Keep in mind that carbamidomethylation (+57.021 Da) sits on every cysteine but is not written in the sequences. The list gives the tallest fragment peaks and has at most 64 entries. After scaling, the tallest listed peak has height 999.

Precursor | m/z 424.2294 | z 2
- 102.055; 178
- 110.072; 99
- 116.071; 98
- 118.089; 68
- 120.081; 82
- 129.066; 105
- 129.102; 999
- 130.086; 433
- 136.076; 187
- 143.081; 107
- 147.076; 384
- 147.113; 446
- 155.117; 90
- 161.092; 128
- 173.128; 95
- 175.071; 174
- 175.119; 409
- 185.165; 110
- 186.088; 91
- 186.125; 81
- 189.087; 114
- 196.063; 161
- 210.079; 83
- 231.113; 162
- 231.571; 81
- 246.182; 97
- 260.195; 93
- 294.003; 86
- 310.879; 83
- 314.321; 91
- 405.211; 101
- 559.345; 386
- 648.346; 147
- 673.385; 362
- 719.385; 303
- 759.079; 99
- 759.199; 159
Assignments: {"147.113": "y1", "260.195": "y2", "559.345": "y5", "673.385": "y6", "175.071": "b2", "129.102": "y1-H2O", "130.086": "y1-NH3", "147.076": "a2", "102.055": "imm(E)"}
Match: SSNAEVIK (95%)
Monoisotopic mass: 846.4447 Da
Mass error: -0.5 ppm
Intensity explained: 50%
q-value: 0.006
Source protein: Leucine-rich repeat protein SHOC-2 (Shoc2, O88520)
Taxon: Mus musculus

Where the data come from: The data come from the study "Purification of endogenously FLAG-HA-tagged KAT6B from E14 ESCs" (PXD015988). Biological source: Mus musculus. Experimental condition: strain: E14 embryonic stem cells; material: nuclear extract; genotype: endogenous N-terminal FLAG-HA-tagged Kat6b; treatment: FLAG affinity purification, bait KAT6B; extract: anti-FLAG pull-down eluate, in-gel trypsin digest. Digestion enzyme: trypsin. The measurements used Orbitrap Fusion Lumos as the mass spectrometer and HCD for fragmentation.